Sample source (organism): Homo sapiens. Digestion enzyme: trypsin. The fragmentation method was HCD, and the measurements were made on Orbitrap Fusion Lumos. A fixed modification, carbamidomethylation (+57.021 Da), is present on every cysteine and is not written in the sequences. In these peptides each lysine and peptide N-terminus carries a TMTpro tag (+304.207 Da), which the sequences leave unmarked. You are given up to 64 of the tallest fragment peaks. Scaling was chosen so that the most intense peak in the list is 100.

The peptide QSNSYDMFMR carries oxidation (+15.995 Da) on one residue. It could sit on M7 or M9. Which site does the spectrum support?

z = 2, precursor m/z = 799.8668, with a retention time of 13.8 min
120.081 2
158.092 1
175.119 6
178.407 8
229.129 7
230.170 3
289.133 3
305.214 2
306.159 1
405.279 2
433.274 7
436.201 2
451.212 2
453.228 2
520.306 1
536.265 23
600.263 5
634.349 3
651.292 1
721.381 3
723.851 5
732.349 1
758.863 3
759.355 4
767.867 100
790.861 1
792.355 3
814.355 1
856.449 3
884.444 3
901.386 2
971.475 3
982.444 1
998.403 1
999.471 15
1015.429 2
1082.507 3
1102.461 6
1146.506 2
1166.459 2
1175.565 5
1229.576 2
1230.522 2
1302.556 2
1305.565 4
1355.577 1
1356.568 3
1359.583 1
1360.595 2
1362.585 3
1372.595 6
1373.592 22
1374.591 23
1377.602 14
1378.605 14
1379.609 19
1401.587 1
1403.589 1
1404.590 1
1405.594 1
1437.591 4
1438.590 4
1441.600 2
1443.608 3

The modification is placed on M7, which gives QSNSYDM(ox)FMR. M7 fits y2 at 306.159, y3 at 453.228 and b7 at 1146.506; the alternative, M9, fails to.

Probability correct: 99%
Fragment annotation:
imm F 120.081
y1-NH3 158.092
y1 175.119
y2-NH3 289.133
tag ion 305.214
y2 306.159
a1 405.279
b1 433.274
y3-NH3 436.201
y3 453.228
b2 520.306
y4-CH4SO 536.265
y4 600.263
b3 634.349
y5-CH4SO 651.292
b4 721.381
prec-CH4SO++ 767.867
prec-H2O++ 790.861
y6-CH4SO 814.355
a5 856.449
b5 884.444
y7-CH4SO 901.386
a6 971.475
b6-NH3 982.444
b6 999.471
y8-CH4SO 1015.429
b7-CH4SO 1082.507
y9-CH4SO 1102.461
b7 1146.506
y9 1166.459
b8-CH4SO 1229.576